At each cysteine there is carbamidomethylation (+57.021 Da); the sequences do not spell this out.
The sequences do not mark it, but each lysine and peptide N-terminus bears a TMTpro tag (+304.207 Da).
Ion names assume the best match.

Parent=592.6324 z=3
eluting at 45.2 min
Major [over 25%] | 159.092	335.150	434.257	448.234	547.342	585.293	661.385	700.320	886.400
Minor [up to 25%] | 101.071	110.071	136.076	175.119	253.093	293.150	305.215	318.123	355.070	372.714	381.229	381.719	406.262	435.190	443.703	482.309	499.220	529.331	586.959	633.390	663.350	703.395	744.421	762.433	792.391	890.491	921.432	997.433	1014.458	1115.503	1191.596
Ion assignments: [(175.119, "y1+ +R"), (335.150, "y2+ +C"), (448.234, "y3+ +I"), (585.293, "y4+ +H"), (293.150, "y4++"), (700.320, "y5+ +D"), (886.400, "y6+ +W"), (443.703, "y6++"), (1014.458, "y7+ +Q"), (1115.503, "y8+ +T"), (434.257, "b1+ +E"), (547.342, "b2+ +L"), (661.385, "b3+ +N"), (762.433, "b4+ +T"), (890.491, "b5+ +Q"), (1191.596, "b7+ +WD"), (318.123, "y2-NH3+"), (435.190, "y6-NH3++"), (997.433, "y7-NH3+"), (499.220, "y7-NH3++"), (529.331, "b2-H2O+"), (744.421, "b4-H2O+"), (792.391, "b10-H2O++"), (406.262, "a1+"), (633.390, "a3+"), (586.959, "p-NH3+++"), (253.093, "int. DH"), (101.071, "imm Q"), (110.071, "imm H"), (159.092, "imm W"), (305.215, "intact tag")]
Call: ELNTQWDHICR [0.99]
Modified residues: only the fixed ones; Calculated mass: 1774.8745 Da; Precursor error: +0.5 ppm; Intensity explained: 88%; Bond coverage: 10 of 10; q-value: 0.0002; Residues whose order the peaks leave open: none

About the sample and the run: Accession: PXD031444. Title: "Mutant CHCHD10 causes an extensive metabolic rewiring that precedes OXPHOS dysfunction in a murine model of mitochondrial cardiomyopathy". The sample comes from Mus musculus. Recorded for this sample: material: heart. Peptides were generated by digestion with trypsin. These are HCD spectra acquired on Orbitrap Fusion Lumos.